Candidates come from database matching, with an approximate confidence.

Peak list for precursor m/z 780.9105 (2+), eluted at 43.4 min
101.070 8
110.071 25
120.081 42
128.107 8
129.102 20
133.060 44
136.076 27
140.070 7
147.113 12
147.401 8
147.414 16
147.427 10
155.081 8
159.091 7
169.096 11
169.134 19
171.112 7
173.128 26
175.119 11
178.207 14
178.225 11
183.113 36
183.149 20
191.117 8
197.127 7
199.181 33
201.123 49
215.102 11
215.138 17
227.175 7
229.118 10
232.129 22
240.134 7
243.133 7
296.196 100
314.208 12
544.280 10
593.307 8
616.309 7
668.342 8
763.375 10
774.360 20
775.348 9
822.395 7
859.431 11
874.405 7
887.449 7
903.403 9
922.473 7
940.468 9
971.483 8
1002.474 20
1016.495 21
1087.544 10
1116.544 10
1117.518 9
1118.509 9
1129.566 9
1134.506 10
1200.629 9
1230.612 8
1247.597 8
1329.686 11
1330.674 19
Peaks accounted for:
133.060: y1
232.129: y2
859.431: y7
1134.506: y9
1247.597: y10
201.123: b2
314.208: b3
940.468: b8
1087.544: b9
544.280: b9^2
1200.629: b10
1329.686: b11
215.102: y2-17
1116.544: y9-18
1117.518: y9-17
1230.612: y10-17
183.113: b2-18
296.196: b3-18
922.473: b8-18
173.128: a2
197.127: TL-18 internal
199.181: LI-28 internal
215.138: TL internal
227.175: LI internal
229.118: EV internal
243.133: LE internal
101.070: immonium Q
110.071: immonium H
120.081: immonium F
1118.509: y9-17 13C
Top candidate: VTLIQM[+15.9949]THFLEVN
Posterior probability: 99%
Other contenders: none close
Modified residues: oxidation on M6
Theoretical neutral mass: 1559.8018 Da
Cleavages seen: 9 of 12
Observed mass: 1559.806 Da
Order not shown by the fragments: V1-T2, Q5-M6, T7-H8

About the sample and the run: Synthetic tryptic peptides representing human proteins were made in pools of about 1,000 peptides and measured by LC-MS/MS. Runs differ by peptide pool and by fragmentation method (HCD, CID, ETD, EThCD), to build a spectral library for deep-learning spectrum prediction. Recorded for this sample: run type: standard; material: synthetic tryptic peptide pool. The mass spectrometer used was Orbitrap Fusion ETD, with HCD as the fragmentation method. These are synthetic peptides, not a digest.